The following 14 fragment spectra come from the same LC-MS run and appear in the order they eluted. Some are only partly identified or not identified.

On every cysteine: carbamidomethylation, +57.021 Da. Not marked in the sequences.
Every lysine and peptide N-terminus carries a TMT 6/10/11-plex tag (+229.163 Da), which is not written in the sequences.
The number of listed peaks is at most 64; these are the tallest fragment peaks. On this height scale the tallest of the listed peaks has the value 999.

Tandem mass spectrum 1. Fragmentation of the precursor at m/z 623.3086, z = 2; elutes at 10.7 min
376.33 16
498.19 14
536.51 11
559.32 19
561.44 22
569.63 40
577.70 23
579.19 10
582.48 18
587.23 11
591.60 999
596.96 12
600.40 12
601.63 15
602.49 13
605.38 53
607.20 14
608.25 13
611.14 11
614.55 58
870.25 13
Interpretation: GM[+15.9949]SSTFSQR
Confidence: 60%
Competing matches: none close
Matched peaks:
376.33 16 ?
498.19 14 ?
536.51 11 ?
559.32 19 ?
561.44 22 ?
569.63 40 ?
577.70 23 ?
579.19 10 ?
582.48 18 ?
587.23 11 ?
591.60 999 ?
596.96 12 ?
600.40 12 ?
601.63 15 ?
602.49 13 ?
605.38 53 ?
607.20 14 ?
608.25 13 ?
611.14 11 ?
614.55 58 precursor-H2O²⁺
870.25 13 ?

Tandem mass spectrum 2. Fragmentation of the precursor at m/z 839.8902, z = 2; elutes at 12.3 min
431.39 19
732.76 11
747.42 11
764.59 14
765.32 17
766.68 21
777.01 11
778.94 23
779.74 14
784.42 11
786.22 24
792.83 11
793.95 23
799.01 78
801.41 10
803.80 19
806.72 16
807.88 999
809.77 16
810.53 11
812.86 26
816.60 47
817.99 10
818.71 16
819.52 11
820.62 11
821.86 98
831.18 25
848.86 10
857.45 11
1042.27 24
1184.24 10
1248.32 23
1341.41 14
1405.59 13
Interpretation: NSPQCPESM[+15.9949]EVR
Confidence: 90%
Competing matches: none close
Monoisotopic mass: 1677.7653 Da
Matched peaks:
431.39 19 ?
732.76 11 ?
747.42 11 ?
764.59 14 ?
765.32 17 ?
766.68 21 ?
777.01 11 ?
778.94 23 ?
779.74 14 ?
784.42 11 ?
786.22 24 ?
792.83 11 ?
793.95 23 ?
799.01 78 ?
801.41 10 ?
803.80 19 ?
806.72 16 ?
807.88 999 ?
809.77 16 ?
810.53 11 ?
812.86 26 ?
816.60 47 b5
817.99 10 ?
818.71 16 ?
819.52 11 ?
820.62 11 ?
821.86 98 ?
831.18 25 precursor-H2O²⁺
848.86 10 ?
857.45 11 ?
1042.27 24 ?
1184.24 10 ?
1248.32 23 ?
1341.41 14 ?
1405.59 13 ?

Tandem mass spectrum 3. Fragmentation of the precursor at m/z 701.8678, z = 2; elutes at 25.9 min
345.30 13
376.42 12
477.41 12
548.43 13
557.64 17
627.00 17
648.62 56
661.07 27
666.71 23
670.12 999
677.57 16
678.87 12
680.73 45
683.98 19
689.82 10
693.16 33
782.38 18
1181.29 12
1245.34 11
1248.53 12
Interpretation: DM[+15.9949]ESFATK
Confidence: 90%
Competing matches: none close
Monoisotopic mass: 1401.7216 Da
Matched peaks:
345.30 13 b1
376.42 12 y1
477.41 12 y2
548.43 13 y3
557.64 17 ?
627.00 17 ?
648.62 56 ?
661.07 27 ?
666.71 23 ?
670.12 999 ?
677.57 16 ?
678.87 12 ?
680.73 45 ?
683.98 19 ?
689.82 10 ?
693.16 33 precursor-H2O²⁺
782.38 18 ?
1181.29 12 ?
1245.34 11 ?
1248.53 12 ?

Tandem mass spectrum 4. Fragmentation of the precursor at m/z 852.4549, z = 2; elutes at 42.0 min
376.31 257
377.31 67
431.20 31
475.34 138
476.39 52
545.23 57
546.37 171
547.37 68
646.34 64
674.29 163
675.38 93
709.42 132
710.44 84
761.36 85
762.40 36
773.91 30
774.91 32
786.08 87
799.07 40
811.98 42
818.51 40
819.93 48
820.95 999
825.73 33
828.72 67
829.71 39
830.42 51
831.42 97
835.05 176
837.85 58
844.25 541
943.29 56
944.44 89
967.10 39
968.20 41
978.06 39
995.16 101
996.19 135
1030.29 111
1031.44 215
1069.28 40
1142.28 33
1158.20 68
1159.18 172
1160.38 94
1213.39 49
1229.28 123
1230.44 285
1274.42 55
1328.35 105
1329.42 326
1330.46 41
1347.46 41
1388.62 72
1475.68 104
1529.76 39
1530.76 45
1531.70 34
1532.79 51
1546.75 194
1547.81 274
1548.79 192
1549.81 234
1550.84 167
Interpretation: SNNESSFYAVK
Confidence: 99%
Competing matches: none close
Monoisotopic mass: 1702.8932 Da
Matched peaks:
376.31 257 y1
377.31 67 y1 13C
431.20 31 b2
475.34 138 y2
476.39 52 y2 13C
545.23 57 b3
546.37 171 y3
547.37 68 y3 13C
646.34 64 a4
674.29 163 b4
675.38 93 b4 13C
709.42 132 y4
710.44 84 ?
761.36 85 b5
762.40 36 b5 13C
773.91 30 ?
774.91 32 ?
786.08 87 ?
799.07 40 ?
811.98 42 ?
818.51 40 ?
819.93 48 ?
820.95 999 ?
825.73 33 ?
828.72 67 ?
829.71 39 ?
830.42 51 b6-H2O
831.42 97 ?
835.05 176 ?
837.85 58 ?
844.25 541 precursor-NH3²⁺
943.29 56 y6
944.44 89 ?
967.10 39 ?
968.20 41 ?
978.06 39 ?
995.16 101 b7
996.19 135 ?
1030.29 111 y7
1031.44 215 ?
1069.28 40 ?
1142.28 33 ?
1158.20 68 b8
1159.18 172 ?
1160.38 94 ?
1213.39 49 ?
1229.28 123 b9
1230.44 285 ?
1274.42 55 ?
1328.35 105 b10
1329.42 326 ?
1330.46 41 ?
1347.46 41 ?
1388.62 72 ?
1475.68 104 ?
1529.76 39 ?
1530.76 45 ?
1531.70 34 ?
1532.79 51 ?
1546.75 194 ?
1547.81 274 ?
1548.79 192 ?
1549.81 234 ?
1550.84 167 ?

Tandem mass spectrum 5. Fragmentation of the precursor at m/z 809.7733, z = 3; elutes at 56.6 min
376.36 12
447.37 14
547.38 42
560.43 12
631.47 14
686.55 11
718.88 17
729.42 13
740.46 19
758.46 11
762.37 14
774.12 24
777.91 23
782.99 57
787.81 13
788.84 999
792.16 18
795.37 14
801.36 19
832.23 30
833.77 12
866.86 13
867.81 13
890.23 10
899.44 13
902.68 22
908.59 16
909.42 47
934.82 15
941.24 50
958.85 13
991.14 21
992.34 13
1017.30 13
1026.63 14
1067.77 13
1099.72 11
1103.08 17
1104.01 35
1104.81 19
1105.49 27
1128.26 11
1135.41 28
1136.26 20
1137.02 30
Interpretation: TTDM[+15.9949]APSKETEMALAK
Confidence: 99%
Competing matches: none close
Monoisotopic mass: 2426.3005 Da
Matched peaks:
376.36 12 ?
447.37 14 ?
547.38 42 b3
560.43 12 ?
631.47 14 ?
686.55 11 ?
718.88 17 ?
729.42 13 ?
740.46 19 ?
758.46 11 ?
762.37 14 ?
774.12 24 ?
777.91 23 ?
782.99 57 ?
787.81 13 ?
788.84 999 ?
792.16 18 ?
795.37 14 ?
801.36 19 ?
832.23 30 y11²⁺
833.77 12 ?
866.86 13 ?
867.81 13 ?
890.23 10 ?
899.44 13 ?
902.68 22 ?
908.59 16 ?
909.42 47 ?
934.82 15 ?
941.24 50 y13²⁺
958.85 13 ?
991.14 21 b14²⁺
992.34 13 ?
1017.30 13 ?
1026.63 14 ?
1067.77 13 ?
1099.72 11 ?
1103.08 17 ?
1104.01 35 ?
1104.81 19 ?
1105.49 27 ?
1128.26 11 ?
1135.41 28 ?
1136.26 20 ?
1137.02 30 ?

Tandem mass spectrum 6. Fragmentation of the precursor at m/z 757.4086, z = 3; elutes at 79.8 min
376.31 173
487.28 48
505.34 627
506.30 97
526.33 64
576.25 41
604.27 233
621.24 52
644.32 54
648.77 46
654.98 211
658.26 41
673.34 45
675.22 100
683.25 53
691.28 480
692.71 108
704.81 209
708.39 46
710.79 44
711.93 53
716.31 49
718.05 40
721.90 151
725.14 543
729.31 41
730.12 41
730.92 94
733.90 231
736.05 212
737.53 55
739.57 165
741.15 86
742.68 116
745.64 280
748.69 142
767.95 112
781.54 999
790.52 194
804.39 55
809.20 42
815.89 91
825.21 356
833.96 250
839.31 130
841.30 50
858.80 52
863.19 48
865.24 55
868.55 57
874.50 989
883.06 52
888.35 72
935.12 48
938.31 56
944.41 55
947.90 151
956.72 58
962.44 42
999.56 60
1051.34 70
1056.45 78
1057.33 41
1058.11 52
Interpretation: AM[+15.9949]LAQQYQEGTLSVEK
Confidence: 99%
Competing matches: none close
Monoisotopic mass: 2269.2030 Da
Matched peaks:
376.31 173 y1
487.28 48 y2-H2O
505.34 627 y2
506.30 97 y2 13C
526.33 64 ?
576.25 41 ?
604.27 233 y3
621.24 52 ?
644.32 54 ?
648.77 46 ?
654.98 211 b9²⁺
658.26 41 ?
673.34 45 y4-H2O
675.22 100 ?
683.25 53 ?
691.28 480 y4
692.71 108 ?
704.81 209 ?
708.39 46 ?
710.79 44 ?
711.93 53 ?
716.31 49 ?
718.05 40 ?
721.90 151 ?
725.14 543 b11-H2O²⁺
729.31 41 ?
730.12 41 ?
730.92 94 ?
733.90 231 b11²⁺
736.05 212 ?
737.53 55 ?
739.57 165 ?
741.15 86 ?
742.68 116 ?
745.64 280 ?
748.69 142 ?
767.95 112 ?
781.54 999 b12-H2O²⁺
790.52 194 b12²⁺
804.39 55 y5
809.20 42 ?
815.89 91 ?
825.21 356 b13-H2O²⁺
833.96 250 b13²⁺
839.31 130 ?
841.30 50 ?
858.80 52 ?
863.19 48 ?
865.24 55 ?
868.55 57 ?
874.50 989 b14-H2O²⁺
883.06 52 ?
888.35 72 b6
935.12 48 ?
938.31 56 ?
944.41 55 ?
947.90 151 b15²⁺
956.72 58 ?
962.44 42 y7
999.56 60 ?
1051.34 70 ?
1056.45 78 ?
1057.33 41 ?
1058.11 52 ?

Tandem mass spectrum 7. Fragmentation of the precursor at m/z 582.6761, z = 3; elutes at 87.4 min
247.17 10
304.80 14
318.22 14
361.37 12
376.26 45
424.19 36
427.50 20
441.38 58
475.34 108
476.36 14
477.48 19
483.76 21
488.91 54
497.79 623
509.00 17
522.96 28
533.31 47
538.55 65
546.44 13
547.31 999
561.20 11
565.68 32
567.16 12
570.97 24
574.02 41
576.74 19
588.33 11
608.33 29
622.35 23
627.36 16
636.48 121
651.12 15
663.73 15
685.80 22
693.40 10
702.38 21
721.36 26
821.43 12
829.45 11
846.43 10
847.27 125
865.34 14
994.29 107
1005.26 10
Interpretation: QLHLCYNIVK
Confidence: 90%
Competing matches: none close
Monoisotopic mass: 1745.0064 Da
Matched peaks:
247.17 10 ?
304.80 14 ?
318.22 14 ?
361.37 12 ?
376.26 45 y1
424.19 36 y5-H2O²⁺
427.50 20 ?
441.38 58 b5²⁺
475.34 108 y2
476.36 14 y2 13C
477.48 19 ?
483.76 21 ?
488.91 54 ?
497.79 623 ?
509.00 17 ?
522.96 28 b6²⁺
533.31 47 ?
538.55 65 ?
546.44 13 ?
547.31 999 ?
561.20 11 ?
565.68 32 ?
567.16 12 ?
570.97 24 b7-H2O²⁺
574.02 41 ?
576.74 19 ?
588.33 11 ?
608.33 29 b3
622.35 23 ?
627.36 16 ?
636.48 121 b8²⁺
651.12 15 ?
663.73 15 ?
685.80 22 ?
693.40 10 ?
702.38 21 y4
721.36 26 b4
821.43 12 ?
829.45 11 ?
846.43 10 ?
847.27 125 ?
865.34 14 ?
994.29 107 ?
1005.26 10 ?

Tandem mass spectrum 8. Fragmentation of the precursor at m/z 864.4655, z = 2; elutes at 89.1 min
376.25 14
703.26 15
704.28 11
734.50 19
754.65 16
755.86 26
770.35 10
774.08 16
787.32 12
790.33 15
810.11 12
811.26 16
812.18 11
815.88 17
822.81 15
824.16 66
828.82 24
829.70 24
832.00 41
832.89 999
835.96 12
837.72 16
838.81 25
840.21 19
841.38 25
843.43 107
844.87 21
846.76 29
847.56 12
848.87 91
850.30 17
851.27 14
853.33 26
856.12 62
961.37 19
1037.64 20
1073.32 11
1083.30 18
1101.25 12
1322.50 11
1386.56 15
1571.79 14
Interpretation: INFVM[+15.9949]CEVNK
Confidence: 90%
Competing matches: none close
Monoisotopic mass: 1726.9152 Da
Matched peaks: nothing assigned

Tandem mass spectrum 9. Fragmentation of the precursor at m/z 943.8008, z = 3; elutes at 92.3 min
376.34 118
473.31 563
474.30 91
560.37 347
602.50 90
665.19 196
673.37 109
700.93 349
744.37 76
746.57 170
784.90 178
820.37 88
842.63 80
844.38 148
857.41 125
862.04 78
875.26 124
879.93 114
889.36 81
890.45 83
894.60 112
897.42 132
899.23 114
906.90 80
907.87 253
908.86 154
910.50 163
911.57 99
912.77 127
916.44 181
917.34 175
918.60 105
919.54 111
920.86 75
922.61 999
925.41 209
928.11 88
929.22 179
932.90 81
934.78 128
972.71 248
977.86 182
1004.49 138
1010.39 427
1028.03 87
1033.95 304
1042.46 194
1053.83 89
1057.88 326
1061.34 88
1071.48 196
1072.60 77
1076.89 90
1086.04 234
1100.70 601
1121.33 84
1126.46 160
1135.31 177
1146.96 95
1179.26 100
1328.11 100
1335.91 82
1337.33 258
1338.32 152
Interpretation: DRFGLEGDEESTM[+15.9949]LEESVSPK
Confidence: 90%
Competing matches: none close
Monoisotopic mass: 2828.3792 Da
Matched peaks:
376.34 118 y1
473.31 563 y2
474.30 91 y2 13C
560.37 347 y3
602.50 90 ?
665.19 196 ?
673.37 109 ?
700.93 349 ?
744.37 76 ?
746.57 170 y5
784.90 178 ?
820.37 88 ?
842.63 80 ?
844.38 148 ?
857.41 125 ?
862.04 78 ?
875.26 124 ?
879.93 114 ?
889.36 81 ?
890.45 83 ?
894.60 112 ?
897.42 132 ?
899.23 114 ?
906.90 80 ?
907.87 253 ?
908.86 154 ?
910.50 163 ?
911.57 99 ?
912.77 127 ?
916.44 181 ?
917.34 175 ?
918.60 105 ?
919.54 111 a6
920.86 75 ?
922.61 999 ?
925.41 209 ?
928.11 88 ?
929.22 179 ?
932.90 81 ?
934.78 128 ?
972.71 248 ?
977.86 182 b15²⁺
1004.49 138 y7 or b7
1010.39 427 ?
1028.03 87 ?
1033.95 304 b16-H2O²⁺ or b16-NH3²⁺
1042.46 194 b16²⁺
1053.83 89 ?
1057.88 326 ?
1061.34 88 ?
1071.48 196 ?
1072.60 77 ?
1076.89 90 ?
1086.04 234 b17²⁺
1100.70 601 y8-NH3
1121.33 84 ?
1126.46 160 ?
1135.31 177 ?
1146.96 95 ?
1179.26 100 b19²⁺
1328.11 100 ?
1335.91 82 ?
1337.33 258 ?
1338.32 152 ?

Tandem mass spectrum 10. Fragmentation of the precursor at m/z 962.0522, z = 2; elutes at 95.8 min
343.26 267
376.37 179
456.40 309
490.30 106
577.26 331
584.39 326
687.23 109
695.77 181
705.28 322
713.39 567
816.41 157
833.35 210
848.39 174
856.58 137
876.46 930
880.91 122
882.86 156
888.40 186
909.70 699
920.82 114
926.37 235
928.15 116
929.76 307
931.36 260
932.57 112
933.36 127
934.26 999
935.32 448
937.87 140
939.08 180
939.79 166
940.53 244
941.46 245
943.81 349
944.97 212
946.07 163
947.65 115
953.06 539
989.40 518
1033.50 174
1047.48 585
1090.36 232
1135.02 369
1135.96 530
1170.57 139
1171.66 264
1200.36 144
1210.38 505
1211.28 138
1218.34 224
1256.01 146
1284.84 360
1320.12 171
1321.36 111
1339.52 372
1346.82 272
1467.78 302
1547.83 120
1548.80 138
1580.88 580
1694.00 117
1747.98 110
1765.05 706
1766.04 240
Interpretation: ILQEYITQQSNK
Confidence: 99%
Competing matches: none close
Monoisotopic mass: 1922.0879 Da
Matched peaks:
343.26 267 b1
376.37 179 y1
456.40 309 b2
490.30 106 y2
577.26 331 y3
584.39 326 b3
687.23 109 ?
695.77 181 ?
705.28 322 y4
713.39 567 b4
816.41 157 y5-NH3
833.35 210 y5
848.39 174 a5
856.58 137 ?
876.46 930 b5
880.91 122 ?
882.86 156 ?
888.40 186 ?
909.70 699 ?
920.82 114 ?
926.37 235 ?
928.15 116 ?
929.76 307 ?
931.36 260 ?
932.57 112 ?
933.36 127 ?
934.26 999 y6
935.32 448 y6 13C
937.87 140 ?
939.08 180 ?
939.79 166 ?
940.53 244 ?
941.46 245 ?
943.81 349 ?
944.97 212 ?
946.07 163 ?
947.65 115 ?
953.06 539 precursor-H2O²⁺
989.40 518 b6
1033.50 174 ?
1047.48 585 y7
1090.36 232 b7
1135.02 369 ?
1135.96 530 ?
1170.57 139 ?
1171.66 264 ?
1200.36 144 ?
1210.38 505 y8
1211.28 138 y8 13C
1218.34 224 ?
1256.01 146 ?
1284.84 360 ?
1320.12 171 ?
1321.36 111 ?
1339.52 372 y9
1346.82 272 b9
1467.78 302 y10
1547.83 120 b11
1548.80 138 b11 13C
1580.88 580 y11
1694.00 117 ?
1747.98 110 ?
1765.05 706 ?
1766.04 240 ?

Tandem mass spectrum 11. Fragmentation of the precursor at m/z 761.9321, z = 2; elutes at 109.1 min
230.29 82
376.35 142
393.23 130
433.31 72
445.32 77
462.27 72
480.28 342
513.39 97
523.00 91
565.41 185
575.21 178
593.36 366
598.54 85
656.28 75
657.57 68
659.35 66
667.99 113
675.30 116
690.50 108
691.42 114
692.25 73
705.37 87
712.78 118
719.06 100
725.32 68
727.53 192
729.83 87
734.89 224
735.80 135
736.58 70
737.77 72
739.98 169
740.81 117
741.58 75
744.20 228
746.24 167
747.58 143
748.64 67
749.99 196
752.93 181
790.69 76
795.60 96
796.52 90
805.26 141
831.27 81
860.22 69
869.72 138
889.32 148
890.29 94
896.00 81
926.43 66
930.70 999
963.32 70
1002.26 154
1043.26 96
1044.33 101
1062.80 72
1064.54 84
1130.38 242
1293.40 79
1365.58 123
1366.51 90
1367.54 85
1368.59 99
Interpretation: YSIPQAIFAQR
Confidence: 99%
Competing matches: none close
Monoisotopic mass: 1521.8507 Da
Matched peaks:
230.29 82 ?
376.35 142 ?
393.23 130 b1
433.31 72 ?
445.32 77 ?
462.27 72 b2-H2O
480.28 342 b2
513.39 97 ?
523.00 91 ?
565.41 185 a3
575.21 178 b3-H2O
593.36 366 b3
598.54 85 ?
656.28 75 ?
657.57 68 ?
659.35 66 ?
667.99 113 ?
675.30 116 ?
690.50 108 b4
691.42 114 ?
692.25 73 ?
705.37 87 y6
712.78 118 ?
719.06 100 ?
725.32 68 ?
727.53 192 ?
729.83 87 ?
734.89 224 ?
735.80 135 ?
736.58 70 ?
737.77 72 ?
739.98 169 ?
740.81 117 ?
741.58 75 ?
744.20 228 ?
746.24 167 ?
747.58 143 ?
748.64 67 ?
749.99 196 ?
752.93 181 precursor-H2O²⁺
790.69 76 ?
795.60 96 ?
796.52 90 ?
805.26 141 ?
831.27 81 ?
860.22 69 ?
869.72 138 ?
889.32 148 b6
890.29 94 b6 13C
896.00 81 ?
926.43 66 ?
930.70 999 y8
963.32 70 ?
1002.26 154 ?
1043.26 96 ?
1044.33 101 ?
1062.80 72 ?
1064.54 84 ?
1130.38 242 y10
1293.40 79 ?
1365.58 123 ?
1366.51 90 ?
1367.54 85 ?
1368.59 99 ?

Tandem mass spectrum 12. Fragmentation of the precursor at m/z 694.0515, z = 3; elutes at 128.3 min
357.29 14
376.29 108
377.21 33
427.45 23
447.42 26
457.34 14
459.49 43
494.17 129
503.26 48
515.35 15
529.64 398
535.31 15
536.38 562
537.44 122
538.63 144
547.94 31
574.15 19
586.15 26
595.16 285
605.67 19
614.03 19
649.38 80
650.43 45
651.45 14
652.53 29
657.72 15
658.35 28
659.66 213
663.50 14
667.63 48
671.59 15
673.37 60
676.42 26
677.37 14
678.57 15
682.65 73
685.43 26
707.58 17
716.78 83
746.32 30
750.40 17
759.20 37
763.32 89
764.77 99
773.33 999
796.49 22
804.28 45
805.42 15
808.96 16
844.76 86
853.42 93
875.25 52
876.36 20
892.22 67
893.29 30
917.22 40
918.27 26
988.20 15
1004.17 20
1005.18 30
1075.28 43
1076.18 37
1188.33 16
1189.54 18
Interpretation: AVSSTELSALENICK
Confidence: 99%
Competing matches: none close
Monoisotopic mass: 2079.1288 Da
Matched peaks:
357.29 14 ?
376.29 108 y1
377.21 33 y1 13C
427.45 23 ?
447.42 26 ?
457.34 14 ?
459.49 43 ?
494.17 129 ?
503.26 48 ?
515.35 15 ?
529.64 398 b9-H2O²⁺ or y7-H2O²⁺
535.31 15 ?
536.38 562 y2
537.44 122 y2 13C
538.63 144 y7²⁺ or b9²⁺
547.94 31 ?
574.15 19 ?
586.15 26 ?
595.16 285 b10²⁺
605.67 19 ?
614.03 19 ?
649.38 80 y3
650.43 45 ?
651.45 14 ?
652.53 29 ?
657.72 15 ?
658.35 28 ?
659.66 213 b11²⁺
663.50 14 ?
667.63 48 ?
671.59 15 ?
673.37 60 ?
676.42 26 ?
677.37 14 ?
678.57 15 ?
682.65 73 ?
685.43 26 ?
707.58 17 ?
716.78 83 b12²⁺
746.32 30 y4-NH3
750.40 17 ?
759.20 37 ?
763.32 89 y4
764.77 99 ?
773.33 999 b13²⁺
796.49 22 ?
804.28 45 b6
805.42 15 b6 13C
808.96 16 ?
844.76 86 ?
853.42 93 b14²⁺
875.25 52 ?
876.36 20 ?
892.22 67 y5
893.29 30 y5 13C
917.22 40 b7
918.27 26 b7 13C
988.20 15 ?
1004.17 20 ?
1005.18 30 ?
1075.28 43 ?
1076.18 37 ?
1188.33 16 ?
1189.54 18 ?

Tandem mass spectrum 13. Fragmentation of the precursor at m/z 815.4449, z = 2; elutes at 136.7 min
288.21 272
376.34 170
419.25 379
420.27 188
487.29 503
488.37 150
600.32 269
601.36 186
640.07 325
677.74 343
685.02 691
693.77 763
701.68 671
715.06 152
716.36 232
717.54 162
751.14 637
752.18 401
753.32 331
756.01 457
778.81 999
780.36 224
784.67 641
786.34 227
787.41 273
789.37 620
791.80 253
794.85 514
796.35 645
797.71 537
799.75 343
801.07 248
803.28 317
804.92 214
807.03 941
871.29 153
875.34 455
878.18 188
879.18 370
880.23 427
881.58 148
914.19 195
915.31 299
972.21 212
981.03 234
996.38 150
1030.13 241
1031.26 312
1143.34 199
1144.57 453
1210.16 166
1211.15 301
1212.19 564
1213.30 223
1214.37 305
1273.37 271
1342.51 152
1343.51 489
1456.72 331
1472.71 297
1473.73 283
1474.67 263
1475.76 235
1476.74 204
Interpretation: QELWQGLEELR
Confidence: 90%
Competing matches: none close
Monoisotopic mass: 1628.8725 Da
Matched peaks:
288.21 272 y2
376.34 170 ?
419.25 379 ?
420.27 188 ?
487.29 503 b2
488.37 150 b2 13C
600.32 269 b3
601.36 186 ?
640.07 325 ?
677.74 343 ?
685.02 691 ?
693.77 763 ?
701.68 671 ?
715.06 152 ?
716.36 232 y6
717.54 162 ?
751.14 637 ?
752.18 401 ?
753.32 331 ?
756.01 457 ?
778.81 999 ?
780.36 224 ?
784.67 641 ?
786.34 227 b4
787.41 273 ?
789.37 620 ?
791.80 253 ?
794.85 514 ?
796.35 645 ?
797.71 537 ?
799.75 343 ?
801.07 248 ?
803.28 317 ?
804.92 214 ?
807.03 941 ?
871.29 153 ?
875.34 455 ?
878.18 188 ?
879.18 370 ?
880.23 427 ?
881.58 148 ?
914.19 195 ?
915.31 299 ?
972.21 212 ?
981.03 234 ?
996.38 150 ?
1030.13 241 ?
1031.26 312 ?
1143.34 199 ?
1144.57 453 ?
1210.16 166 ?
1211.15 301 ?
1212.19 564 ?
1213.30 223 ?
1214.37 305 ?
1273.37 271 ?
1342.51 152 b9
1343.51 489 ?
1456.72 331 ?
1472.71 297 ?
1473.73 283 ?
1474.67 263 ?
1475.76 235 ?
1476.74 204 ?

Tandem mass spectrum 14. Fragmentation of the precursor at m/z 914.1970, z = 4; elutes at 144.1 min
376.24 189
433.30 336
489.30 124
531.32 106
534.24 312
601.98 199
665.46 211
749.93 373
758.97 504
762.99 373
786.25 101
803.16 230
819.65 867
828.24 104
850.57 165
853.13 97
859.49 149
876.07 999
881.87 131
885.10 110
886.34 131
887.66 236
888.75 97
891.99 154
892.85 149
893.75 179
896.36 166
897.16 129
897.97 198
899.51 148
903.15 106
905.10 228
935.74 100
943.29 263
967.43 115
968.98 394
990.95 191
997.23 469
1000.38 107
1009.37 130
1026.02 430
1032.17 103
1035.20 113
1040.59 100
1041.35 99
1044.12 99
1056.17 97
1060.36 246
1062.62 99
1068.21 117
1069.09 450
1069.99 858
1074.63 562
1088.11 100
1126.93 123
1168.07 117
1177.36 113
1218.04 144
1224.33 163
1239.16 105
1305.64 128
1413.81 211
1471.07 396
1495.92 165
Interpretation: DIDHETVVEEQIIGENSPPDYSEYMTGK
Confidence: 90%
Competing matches: none close
Monoisotopic mass: 3652.7496 Da
Matched peaks:
376.24 189 y1
433.30 336 y2
489.30 124 ?
531.32 106 ?
534.24 312 y3
601.98 199 ?
665.46 211 y4
749.93 373 ?
758.97 504 y11²⁺
762.99 373 b11²⁺
786.25 101 ?
803.16 230 ?
819.65 867 b12²⁺
828.24 104 y5
850.57 165 ?
853.13 97 ?
859.49 149 y13²⁺
876.07 999 b13²⁺
881.87 131 ?
885.10 110 ?
886.34 131 ?
887.66 236 ?
888.75 97 ?
891.99 154 ?
892.85 149 ?
893.75 179 ?
896.36 166 ?
897.16 129 ?
897.97 198 ?
899.51 148 ?
903.15 106 ?
905.10 228 ?
935.74 100 ?
943.29 263 ?
967.43 115 ?
968.98 394 b15²⁺
990.95 191 ?
997.23 469 ?
1000.38 107 ?
1009.37 130 y16²⁺
1026.02 430 b16²⁺
1032.17 103 ?
1035.20 113 ?
1040.59 100 ?
1041.35 99 ?
1044.12 99 ?
1056.17 97 ?
1060.36 246 ?
1062.62 99 ?
1068.21 117 ?
1069.09 450 ?
1069.99 858 b17²⁺
1074.63 562 ?
1088.11 100 ?
1126.93 123 ?
1168.07 117 ?
1177.36 113 ?
1218.04 144 ?
1224.33 163 b20²⁺
1239.16 105 ?
1305.64 128 b21²⁺ or y9-NH3
1413.81 211 b23²⁺
1471.07 396 ?
1495.92 165 ?

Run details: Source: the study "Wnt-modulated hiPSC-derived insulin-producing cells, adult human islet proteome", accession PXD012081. Species of origin: Homo sapiens. The sample: run type: fraction series; material: hiPSC-derived pancreatic endocrine cells and adult pancreatic islets (mixed in TMT pool); extract: basic pH reversed-phase peptide fraction. Proteolysis was carried out with trypsin. Measured on Orbitrap Fusion (CID). Fragment m/z values are accurate only to about 0.5.